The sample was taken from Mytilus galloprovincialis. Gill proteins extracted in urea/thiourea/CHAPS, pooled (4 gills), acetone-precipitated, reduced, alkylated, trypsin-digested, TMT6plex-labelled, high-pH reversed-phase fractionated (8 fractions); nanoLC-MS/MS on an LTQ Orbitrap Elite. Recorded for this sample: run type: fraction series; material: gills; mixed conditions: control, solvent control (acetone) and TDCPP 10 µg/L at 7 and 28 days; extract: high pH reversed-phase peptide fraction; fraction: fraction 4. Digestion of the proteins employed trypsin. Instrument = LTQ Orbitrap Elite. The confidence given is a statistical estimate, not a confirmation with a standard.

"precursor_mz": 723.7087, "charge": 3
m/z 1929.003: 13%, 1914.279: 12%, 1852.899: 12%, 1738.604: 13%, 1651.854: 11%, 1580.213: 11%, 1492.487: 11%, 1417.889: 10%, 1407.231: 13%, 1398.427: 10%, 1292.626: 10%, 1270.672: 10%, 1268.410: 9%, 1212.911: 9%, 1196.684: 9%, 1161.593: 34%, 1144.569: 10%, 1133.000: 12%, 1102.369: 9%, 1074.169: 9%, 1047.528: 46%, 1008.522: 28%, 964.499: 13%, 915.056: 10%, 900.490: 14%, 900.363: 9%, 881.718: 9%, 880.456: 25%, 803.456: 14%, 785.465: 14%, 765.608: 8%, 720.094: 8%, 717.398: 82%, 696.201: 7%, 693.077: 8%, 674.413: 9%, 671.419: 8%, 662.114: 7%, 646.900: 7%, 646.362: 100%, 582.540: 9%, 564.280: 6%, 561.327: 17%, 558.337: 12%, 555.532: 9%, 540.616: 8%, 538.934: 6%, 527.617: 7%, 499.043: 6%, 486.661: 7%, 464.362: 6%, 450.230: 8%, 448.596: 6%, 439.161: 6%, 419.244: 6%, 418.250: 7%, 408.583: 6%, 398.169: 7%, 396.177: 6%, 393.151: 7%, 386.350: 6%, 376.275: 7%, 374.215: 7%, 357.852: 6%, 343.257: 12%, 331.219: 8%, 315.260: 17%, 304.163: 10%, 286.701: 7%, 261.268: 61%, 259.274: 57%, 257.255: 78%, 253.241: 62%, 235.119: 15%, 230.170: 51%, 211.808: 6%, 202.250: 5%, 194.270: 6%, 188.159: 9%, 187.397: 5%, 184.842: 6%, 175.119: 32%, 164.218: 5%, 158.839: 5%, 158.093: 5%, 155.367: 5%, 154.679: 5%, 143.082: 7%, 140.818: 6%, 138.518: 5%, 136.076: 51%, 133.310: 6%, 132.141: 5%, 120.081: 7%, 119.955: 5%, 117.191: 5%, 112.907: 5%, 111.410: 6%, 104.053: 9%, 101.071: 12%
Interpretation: [TMT6plex]-TSIDAYQNFDNIALAQR [99%]
PTMs: a TMT 6/10/11-plex tag on the N-terminus
Molecular formula: C92[13C]4H150N25[15N]O31
Error: -1.0 ppm
Intensity explained: 35%
Cleavages seen: 12 of 16
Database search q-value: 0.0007
Organism: Mytilus galloprovincialis
Residues the ladder does not order: I3-D4, N8-F9, A13-L14, A15-Q16
Identified fragments: {"646.362": "b4", "717.398": "b5", "230.170": "cleaved tag", "136.076": "immonium Y", "1161.593": "y10", "175.119": "y1", "1008.522": "b7", "880.456": "b6", "785.465": "y7", "900.490": "y8", "101.071": "immonium Q", "558.337": "y5", "1144.569": "y10-NH3", "331.219": "b1", "671.419": "y6", "120.081": "immonium F", "418.250": "b2", "374.215": "y3", "158.093": "y1-NH3"}
Likely interfering peptide: [TMT6plex]-ISMLEEDIMK[TMT6plex]SEER [z=3] - y2 304.163, b3 561.327, b4 674.413, b5 803.456, b7 1047.528